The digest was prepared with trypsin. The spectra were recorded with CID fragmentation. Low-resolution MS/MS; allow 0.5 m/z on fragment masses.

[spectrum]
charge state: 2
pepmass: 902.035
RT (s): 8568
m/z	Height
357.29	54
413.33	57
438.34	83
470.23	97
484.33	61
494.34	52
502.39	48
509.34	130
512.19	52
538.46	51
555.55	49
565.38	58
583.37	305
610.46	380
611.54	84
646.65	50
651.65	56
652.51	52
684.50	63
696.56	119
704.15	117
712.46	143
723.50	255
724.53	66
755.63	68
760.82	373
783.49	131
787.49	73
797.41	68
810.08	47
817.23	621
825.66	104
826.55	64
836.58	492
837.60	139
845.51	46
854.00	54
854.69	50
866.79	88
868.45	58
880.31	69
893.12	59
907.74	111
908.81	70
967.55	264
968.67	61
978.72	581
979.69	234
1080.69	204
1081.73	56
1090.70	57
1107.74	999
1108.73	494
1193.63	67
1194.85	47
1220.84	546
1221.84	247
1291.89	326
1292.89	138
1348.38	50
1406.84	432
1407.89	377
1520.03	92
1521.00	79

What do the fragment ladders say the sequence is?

With m/z 902.035 and charge 2+, the precursor has a neutral mass of 1802.055 Da.

Reading from the C-terminal end, the y series starts at water plus a proton (19.018):
y 438.34: +419.32 = a stretch of undetermined residues
y 509.34: +71.00 = A
y 610.46: +101.12 = T
y 723.50: +113.04 = L/I
y 836.58: +113.08 = L/I
y 907.74: +71.16 = A
y 978.72: +70.98 = A
y 1107.74: +129.02 = E
y 1220.84: +113.10 = L/I
y 1291.89: +71.05 = A
y 1406.84: +114.95 = D
y 1520.03: +113.19 = L/I
Subtract the last y ion from the whole peptide (MH+): 283.03 = a gap that may be P + W (this step gives no order)

b ions in order from the N-terminus, measured from a proton (1.007):
b 583.37: +582.36 = a stretch of undetermined residues
b 696.56: +113.19 = L/I
b 825.66: +129.10 = E
b 967.55: +141.89 = maybe A + A
b 1080.69: +113.14 = L/I

The steps fix <283.03>LDALEAALLTA<419.32>, where a mass stands for residues that they leave open. L = Leu or Ile.

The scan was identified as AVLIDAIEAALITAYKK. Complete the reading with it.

AVL weighs 283.190, for the gap of 283.03.
YKK weighs 419.253, for the gap of 419.32.
Its calculated mass is 1802.055 Da, and the precursor gives 1802.055.

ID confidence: 0.99
Explained peaks:
1107.74	y10
817.23	y15^2+
978.72	y9
1220.84	y11
1108.73	y10 isotope
836.58	y7
1406.84	y13
610.46	y5
1407.89	y13 isotope
760.82	y14^2+
1291.89	y12
583.37	b6
967.55	b10
723.50	y6
1221.84	y11 isotope
979.69	y9 isotope
1080.69	b11
837.60	y7 isotope
1292.89	y12 isotope
509.34	y4
696.56	b7
704.15	y13^2+
907.74	y8
825.66	b8
1520.03	y14
866.79	y16^2+
611.54	y5 isotope
438.34	y3
1521.00	y14 isotope
908.81	y8 isotope
724.53	y6 isotope
826.55	b8 isotope
484.33	a5
968.67	b10 isotope
893.12	precursor-H2O^2+
565.38	b6-H2O
1090.70	y10-NH3
1081.73	b11 isotope
494.34	b5-H2O
646.65	y12^2+
555.55	a6